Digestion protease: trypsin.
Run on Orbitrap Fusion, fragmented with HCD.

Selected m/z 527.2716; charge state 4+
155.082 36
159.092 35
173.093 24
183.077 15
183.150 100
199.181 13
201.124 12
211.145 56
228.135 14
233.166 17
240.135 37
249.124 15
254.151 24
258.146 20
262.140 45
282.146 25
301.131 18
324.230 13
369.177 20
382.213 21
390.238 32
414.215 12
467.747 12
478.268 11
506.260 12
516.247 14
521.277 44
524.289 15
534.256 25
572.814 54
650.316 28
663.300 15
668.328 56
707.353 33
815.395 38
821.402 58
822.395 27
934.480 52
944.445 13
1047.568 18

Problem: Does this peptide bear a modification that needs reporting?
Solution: No, there is none to report.

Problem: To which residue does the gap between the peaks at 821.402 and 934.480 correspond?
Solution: The gap amounts to 113.078; the matching residue is leucine or isoleucine (L/I) at residue mass 113.084.

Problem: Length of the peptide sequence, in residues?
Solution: Residues: 17.

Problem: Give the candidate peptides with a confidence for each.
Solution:
* EAVEKEFEPLLNWMKDK [confident]

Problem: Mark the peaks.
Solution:
- 262.140: y2+
- 390.238: y3+
- 521.277: y4+
- 707.353: y5+
- 821.402: y6+
- 934.480: y7+
- 467.747: y7++
- 1047.568: y8+
- 524.289: y8++
- 572.814: y9++
- 382.213: y9+++
- 183.077: b2-H2O+
- 282.146: b3-H2O+
- 668.328: b6-H2O+
- 815.395: b7-H2O+
- 944.445: b8-H2O+
- 173.093: a2+
- 183.150: PL-CO internal
- 211.145: PL internal
- 228.135: LN internal
- 240.135: EK-H2O internal
- 258.146: EK internal
- 301.131: NW internal
- 324.230: PLL internal
- 414.215: LNW internal
- 534.256: EKEF internal
- 159.092: imm(W)

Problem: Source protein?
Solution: Endoplasmin (HSP90B1, P14625), residues 609 to 625.

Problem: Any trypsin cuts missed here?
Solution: The enzyme failed to cut after K5 and K15, giving a count of 2.

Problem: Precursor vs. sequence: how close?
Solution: The calculated m/z equals 527.2699; accordingly, the error equals +3.3 ppm.